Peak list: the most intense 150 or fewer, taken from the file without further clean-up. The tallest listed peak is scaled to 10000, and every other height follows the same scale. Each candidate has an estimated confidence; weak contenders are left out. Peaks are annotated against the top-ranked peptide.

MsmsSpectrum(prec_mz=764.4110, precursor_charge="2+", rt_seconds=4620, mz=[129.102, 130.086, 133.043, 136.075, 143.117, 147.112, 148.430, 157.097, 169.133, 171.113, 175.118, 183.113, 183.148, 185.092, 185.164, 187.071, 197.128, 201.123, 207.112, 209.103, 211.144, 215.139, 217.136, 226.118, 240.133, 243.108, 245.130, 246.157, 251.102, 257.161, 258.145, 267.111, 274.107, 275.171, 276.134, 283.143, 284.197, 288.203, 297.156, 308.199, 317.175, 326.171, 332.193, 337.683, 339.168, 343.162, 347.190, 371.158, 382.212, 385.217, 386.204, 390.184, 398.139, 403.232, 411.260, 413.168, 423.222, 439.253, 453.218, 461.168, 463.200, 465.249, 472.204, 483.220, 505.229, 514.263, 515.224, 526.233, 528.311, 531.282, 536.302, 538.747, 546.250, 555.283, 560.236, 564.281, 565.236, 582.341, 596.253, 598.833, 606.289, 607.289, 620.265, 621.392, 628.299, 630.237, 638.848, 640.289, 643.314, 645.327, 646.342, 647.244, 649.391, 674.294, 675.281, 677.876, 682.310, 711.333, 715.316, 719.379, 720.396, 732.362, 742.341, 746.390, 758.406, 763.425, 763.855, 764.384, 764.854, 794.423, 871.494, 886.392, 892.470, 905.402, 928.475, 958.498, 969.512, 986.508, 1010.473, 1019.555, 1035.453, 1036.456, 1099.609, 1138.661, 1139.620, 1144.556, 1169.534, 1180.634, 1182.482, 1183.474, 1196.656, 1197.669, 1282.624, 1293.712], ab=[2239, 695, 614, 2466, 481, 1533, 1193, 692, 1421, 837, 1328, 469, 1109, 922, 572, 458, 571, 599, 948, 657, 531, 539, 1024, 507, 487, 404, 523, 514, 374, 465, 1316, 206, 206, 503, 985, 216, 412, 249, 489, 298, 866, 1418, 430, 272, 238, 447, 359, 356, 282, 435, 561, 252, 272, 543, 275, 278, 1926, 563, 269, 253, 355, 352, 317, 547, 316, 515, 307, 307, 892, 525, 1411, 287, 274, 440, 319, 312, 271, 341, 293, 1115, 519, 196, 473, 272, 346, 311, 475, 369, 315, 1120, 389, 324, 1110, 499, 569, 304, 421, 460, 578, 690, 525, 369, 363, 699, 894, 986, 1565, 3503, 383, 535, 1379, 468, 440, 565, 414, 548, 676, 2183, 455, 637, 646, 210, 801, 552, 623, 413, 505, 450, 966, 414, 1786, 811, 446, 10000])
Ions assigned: 129.10 is y1-H2O; 130.09 is y1-NH3; 136.08 is imm(Y); 147.11 is y1; 207.11 is a2; 257.16 is y2-H2O; 258.15 is y2-NH3; 275.17 is y2; 326.17 is int PLD; 385.22 is y3-H2O; 386.20 is y3-NH3; 403.23 is y3; 423.22 is int PPLD; 439.25 is int PLDI; 514.26 is y4-NH3; 531.28 is y4; 536.30 is int PPLDI; 598.83 is y10^2; 628.30 is y5-NH3; 638.85 is y11-NH3^2; 645.33 is y5; 649.39 is int PPLDII; 758.41 is y6; 871.49 is y7; 969.51 is y8-NH3; 986.51 is y8; 1099.61 is y9; 1196.66 is y10; 1197.67 is y10 13C; 1293.71 is y11
Candidate: AYPPLDIINQQQK
Certainty: 99%
Error: -1.2 ppm | Share of listed intensity explained: 43% | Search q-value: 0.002 | Measured neutral mass: 1526.807 Da | Residues whose order the peaks leave open: A1-Y2

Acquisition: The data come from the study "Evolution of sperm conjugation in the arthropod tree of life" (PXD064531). Recorded for this sample: organism: Cuerna striata; material: spermatostyles (pooled from several males); extract: SDS-PAGE gel slice, in-gel tryptic digest; fraction: gel slice 4. The proteins were cleaved with trypsin. Note that the instrument was Orbitrap Fusion Lumos.